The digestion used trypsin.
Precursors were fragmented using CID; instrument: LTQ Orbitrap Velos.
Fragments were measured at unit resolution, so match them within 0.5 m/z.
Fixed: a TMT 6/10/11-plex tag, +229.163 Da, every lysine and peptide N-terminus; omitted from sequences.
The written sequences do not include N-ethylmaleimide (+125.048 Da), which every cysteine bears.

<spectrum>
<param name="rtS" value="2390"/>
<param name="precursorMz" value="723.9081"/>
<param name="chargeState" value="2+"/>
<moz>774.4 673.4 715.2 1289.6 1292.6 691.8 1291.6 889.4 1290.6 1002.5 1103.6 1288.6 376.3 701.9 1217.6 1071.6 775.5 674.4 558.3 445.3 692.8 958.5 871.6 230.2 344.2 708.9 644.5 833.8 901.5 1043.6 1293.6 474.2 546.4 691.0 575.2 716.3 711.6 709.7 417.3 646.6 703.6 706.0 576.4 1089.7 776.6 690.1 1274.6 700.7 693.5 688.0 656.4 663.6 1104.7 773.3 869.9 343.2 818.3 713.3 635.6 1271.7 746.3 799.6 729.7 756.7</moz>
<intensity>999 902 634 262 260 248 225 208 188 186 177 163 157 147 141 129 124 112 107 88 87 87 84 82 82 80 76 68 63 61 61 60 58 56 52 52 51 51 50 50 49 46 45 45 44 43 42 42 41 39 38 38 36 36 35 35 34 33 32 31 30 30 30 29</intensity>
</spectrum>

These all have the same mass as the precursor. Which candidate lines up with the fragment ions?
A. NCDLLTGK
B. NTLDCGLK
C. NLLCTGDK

Select B (NTLDCGLK). b and y ions matched to peaks: 4 for A, 13 for B and 4 for C.

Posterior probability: 0.99
Assignments: 344.2 = b1, 376.3 = y1, 417.3 = a2, 445.3 = b2, 546.4 = y3, 558.3 = b3, 656.4 = b4-NH3, 673.4 = b4, 674.4 = b4 isotope, 715.2 = p-H2O++, 774.4 = y4, 775.5 = y4 isotope, 889.4 = y5, 901.5 = b5, 958.5 = b6, 1002.5 = y6, 1043.6 = a7, 1071.6 = b7, 1103.6 = y7, 1104.7 = y7 isotope